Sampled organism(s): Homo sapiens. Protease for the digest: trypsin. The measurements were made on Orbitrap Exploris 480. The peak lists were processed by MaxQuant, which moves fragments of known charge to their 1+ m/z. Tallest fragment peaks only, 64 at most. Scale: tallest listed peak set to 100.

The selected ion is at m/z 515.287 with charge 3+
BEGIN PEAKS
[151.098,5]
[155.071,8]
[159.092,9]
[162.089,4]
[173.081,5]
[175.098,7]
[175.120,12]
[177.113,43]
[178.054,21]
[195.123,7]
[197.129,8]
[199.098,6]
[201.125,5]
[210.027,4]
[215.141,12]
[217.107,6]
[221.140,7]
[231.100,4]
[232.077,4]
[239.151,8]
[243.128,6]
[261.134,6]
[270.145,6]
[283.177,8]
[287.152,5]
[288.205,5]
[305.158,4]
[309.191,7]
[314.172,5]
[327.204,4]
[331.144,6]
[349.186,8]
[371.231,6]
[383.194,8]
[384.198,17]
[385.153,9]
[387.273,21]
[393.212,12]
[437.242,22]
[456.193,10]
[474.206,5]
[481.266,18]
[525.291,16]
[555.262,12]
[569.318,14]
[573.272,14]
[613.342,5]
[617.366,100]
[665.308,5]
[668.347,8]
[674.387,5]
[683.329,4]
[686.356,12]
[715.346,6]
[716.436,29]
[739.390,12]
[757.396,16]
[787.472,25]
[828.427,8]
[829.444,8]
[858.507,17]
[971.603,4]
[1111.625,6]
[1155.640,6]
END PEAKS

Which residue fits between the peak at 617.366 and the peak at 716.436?
That is a gap of 99.070, so it matches valine (V) (residue mass 99.068).

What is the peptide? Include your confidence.
EIC[+57.0215]AVLAAVTEVIR (confident)

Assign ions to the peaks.
617.366 = y5, 716.436 = y6, 787.472 = y7, 387.273 = y3, 858.507 = y8, 757.396 = b7, 573.272 = b5, 215.141 = a2, 555.262 = b5-H2O, 739.390 = b7-H2O, 686.356 = b6, 175.120 = y1, 456.193 = b4-H2O, 385.153 = b3-H2O, 668.347 = b6-H2O, 828.427 = b8, 309.191 = y5^2, 331.144 = int C[+57.0215]AV, 201.125 = int VT, 288.205 = y2, 474.206 = b4, 971.603 = y9, 231.100 = int TE, 232.077 = int C[+57.0215]A

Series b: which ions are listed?
b4, b5, b6, b7 and b8.